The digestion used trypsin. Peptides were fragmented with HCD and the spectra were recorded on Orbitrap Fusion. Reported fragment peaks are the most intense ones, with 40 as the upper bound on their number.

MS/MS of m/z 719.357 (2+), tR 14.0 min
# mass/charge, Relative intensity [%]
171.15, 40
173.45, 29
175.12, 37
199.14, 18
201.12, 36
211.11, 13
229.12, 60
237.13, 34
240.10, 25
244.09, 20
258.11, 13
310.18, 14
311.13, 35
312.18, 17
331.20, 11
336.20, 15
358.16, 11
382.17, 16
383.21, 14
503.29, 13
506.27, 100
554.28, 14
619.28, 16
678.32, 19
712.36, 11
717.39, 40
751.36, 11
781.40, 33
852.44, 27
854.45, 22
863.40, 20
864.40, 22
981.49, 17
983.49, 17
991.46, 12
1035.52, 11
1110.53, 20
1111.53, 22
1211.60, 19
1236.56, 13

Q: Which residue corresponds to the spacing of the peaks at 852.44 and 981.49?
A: Difference 129.05, in line with glutamate (E) (residue mass 129.04).

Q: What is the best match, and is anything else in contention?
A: EVVEEAGQNVAHR (high, 99%)

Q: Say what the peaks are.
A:
y1	175.12
y2	312.18
y3	383.21
y7	781.40
y8	852.44
y9	981.49
y10	1110.53
b2	229.12
b2-H2O	211.11
b3-H2O	310.18
a2	201.12
int EAG-H2O	240.10
int EAG	258.11
int VEE	358.16
y10 iso1	1111.53